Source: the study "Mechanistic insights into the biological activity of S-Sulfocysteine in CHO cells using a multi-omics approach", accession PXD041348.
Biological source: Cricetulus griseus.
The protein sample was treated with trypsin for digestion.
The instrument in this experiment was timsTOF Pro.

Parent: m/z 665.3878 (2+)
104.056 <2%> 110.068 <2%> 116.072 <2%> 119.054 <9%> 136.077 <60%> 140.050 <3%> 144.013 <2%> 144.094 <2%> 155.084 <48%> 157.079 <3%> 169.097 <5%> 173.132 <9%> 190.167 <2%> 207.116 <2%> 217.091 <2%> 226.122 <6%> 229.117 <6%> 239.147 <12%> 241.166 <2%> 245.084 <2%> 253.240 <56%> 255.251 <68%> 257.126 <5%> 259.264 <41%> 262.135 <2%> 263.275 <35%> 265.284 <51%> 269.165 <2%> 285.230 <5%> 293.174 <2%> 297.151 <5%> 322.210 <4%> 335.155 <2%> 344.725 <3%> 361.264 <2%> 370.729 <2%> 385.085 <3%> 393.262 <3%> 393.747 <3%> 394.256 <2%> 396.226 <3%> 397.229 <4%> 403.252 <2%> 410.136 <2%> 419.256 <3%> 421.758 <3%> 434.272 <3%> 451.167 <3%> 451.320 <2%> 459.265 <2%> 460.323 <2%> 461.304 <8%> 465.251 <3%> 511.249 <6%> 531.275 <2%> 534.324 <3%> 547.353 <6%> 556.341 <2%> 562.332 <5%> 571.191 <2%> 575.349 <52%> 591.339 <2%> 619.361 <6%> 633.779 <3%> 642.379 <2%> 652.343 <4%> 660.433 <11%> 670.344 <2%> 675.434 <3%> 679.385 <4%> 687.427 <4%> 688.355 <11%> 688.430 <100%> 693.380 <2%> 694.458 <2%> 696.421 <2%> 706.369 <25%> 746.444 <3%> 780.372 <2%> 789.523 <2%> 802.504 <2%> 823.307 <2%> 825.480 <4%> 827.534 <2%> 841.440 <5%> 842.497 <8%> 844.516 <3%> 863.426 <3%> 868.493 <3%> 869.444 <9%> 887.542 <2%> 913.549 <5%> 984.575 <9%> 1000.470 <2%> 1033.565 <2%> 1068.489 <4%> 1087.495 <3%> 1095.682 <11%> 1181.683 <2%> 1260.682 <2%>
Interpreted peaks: b2 +[TMTpro]-GV (461.304), b3 +N (575.349), b4 +L (688.430), b6 +PG (842.497), b7 +A (913.549), b8 +A (984.575), y2-H2O (229.117), b6-NH3 (825.480), a3 (547.353), a4 (660.433), internal PGAAV (396.226), internal PGAAVD (511.249)
Hits: {"[TMTpro]-GVNLPGAAVDL": "strong"}
Share of listed intensity explained: 25%
Cleavages seen: 6 of 10
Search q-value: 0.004
Neutral mass: 1328.761 Da
Cleavage: one end was not made by the enzyme
Order not shown by the fragments: G1-V2, P5-G6, V9-L11